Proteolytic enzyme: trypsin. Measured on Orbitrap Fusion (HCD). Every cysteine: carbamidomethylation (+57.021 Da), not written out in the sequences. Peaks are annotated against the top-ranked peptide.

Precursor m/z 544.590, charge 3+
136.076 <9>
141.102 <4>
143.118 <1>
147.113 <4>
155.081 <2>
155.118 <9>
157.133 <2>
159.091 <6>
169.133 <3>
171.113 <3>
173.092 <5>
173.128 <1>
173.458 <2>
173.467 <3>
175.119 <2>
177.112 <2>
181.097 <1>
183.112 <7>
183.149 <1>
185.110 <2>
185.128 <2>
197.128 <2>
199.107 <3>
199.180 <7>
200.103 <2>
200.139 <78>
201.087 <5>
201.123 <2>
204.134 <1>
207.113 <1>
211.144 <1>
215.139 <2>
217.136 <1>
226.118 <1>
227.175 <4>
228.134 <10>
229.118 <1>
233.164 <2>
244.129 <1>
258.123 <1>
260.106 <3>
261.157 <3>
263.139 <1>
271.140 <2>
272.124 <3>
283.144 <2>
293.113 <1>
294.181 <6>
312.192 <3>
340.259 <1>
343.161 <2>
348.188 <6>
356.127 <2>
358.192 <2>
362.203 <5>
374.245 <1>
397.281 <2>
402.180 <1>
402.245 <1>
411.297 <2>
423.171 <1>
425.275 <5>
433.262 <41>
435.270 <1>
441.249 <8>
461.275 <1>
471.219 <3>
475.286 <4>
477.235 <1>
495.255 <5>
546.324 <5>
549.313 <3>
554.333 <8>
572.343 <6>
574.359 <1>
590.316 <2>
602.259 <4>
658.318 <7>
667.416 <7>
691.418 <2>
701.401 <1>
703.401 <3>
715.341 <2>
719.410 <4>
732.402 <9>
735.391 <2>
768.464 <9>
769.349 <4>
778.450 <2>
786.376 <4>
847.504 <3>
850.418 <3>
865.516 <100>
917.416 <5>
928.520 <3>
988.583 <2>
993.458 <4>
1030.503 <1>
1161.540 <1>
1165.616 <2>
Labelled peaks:
147.113	y1 +K
261.157	y2 +N
348.188	y3 +S
495.255	y4 +F
658.318	y5 +Y
786.376	y6 +Q
917.416	y7 +M
1030.503	y8 +L
1161.540	y9 +M
201.087	b2 +AE
272.124	b3 +A
343.161	b4 +A
471.219	b5 +Q
602.259	b6 +M
715.341	b7 +L
769.349	y6-NH3
173.092	a2
244.129	a3
136.076	immonium Y
Peptide candidates:
* AEAAQMLMQYFSNK, 0.90
Elemental formula: C71H110N18O22S2
Monoisotopic mass: 1630.7483 Da
Matched intensity: 14%
Observed mass: 1630.748 Da